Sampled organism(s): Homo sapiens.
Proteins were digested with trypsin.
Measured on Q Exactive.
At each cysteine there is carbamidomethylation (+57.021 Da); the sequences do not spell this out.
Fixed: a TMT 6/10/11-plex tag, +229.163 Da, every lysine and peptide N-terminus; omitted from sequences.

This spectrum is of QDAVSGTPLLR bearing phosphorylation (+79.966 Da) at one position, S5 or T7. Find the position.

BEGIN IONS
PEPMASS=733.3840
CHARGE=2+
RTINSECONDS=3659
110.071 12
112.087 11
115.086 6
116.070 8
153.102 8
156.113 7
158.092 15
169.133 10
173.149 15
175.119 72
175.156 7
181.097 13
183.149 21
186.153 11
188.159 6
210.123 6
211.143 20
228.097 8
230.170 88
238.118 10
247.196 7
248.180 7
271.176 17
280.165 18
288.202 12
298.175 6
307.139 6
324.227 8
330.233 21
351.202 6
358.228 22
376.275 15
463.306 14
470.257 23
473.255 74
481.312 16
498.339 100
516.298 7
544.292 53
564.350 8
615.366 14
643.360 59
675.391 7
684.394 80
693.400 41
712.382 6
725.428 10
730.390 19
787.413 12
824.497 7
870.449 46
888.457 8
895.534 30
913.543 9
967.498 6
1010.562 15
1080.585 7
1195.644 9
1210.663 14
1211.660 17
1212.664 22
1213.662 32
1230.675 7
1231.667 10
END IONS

T7 carries the modification: QDAVSGT(+79.97)PLLR. The site that agrees with b5 at 730.390 and b6 at 787.413 is T7 and not S5.

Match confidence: very strong, 99%
Fragment assignments:
  112.087 R-17 immonium
  158.092 y1-17
  175.119 y1
  183.149 internal-PL-28
  211.143 internal-PL
  230.170 intact tag
  271.176 y2-17
  288.202 y2
  324.227 internal-PLL
  330.233 a1
  358.228 b1
  473.255 b2
  481.312 y4-17
  498.339 y4
  516.298 a3
  544.292 b3
  615.366 a4
  643.360 b4
  684.394 precursor-98(2+)
  712.382 b5-18
  725.428 y7-98
  730.390 b5
  787.413 b6
  824.497 y8-98
  870.449 b7-98
  895.534 y9-98
  967.498 b8-98
  1010.562 y10-98
  1080.585 b9-98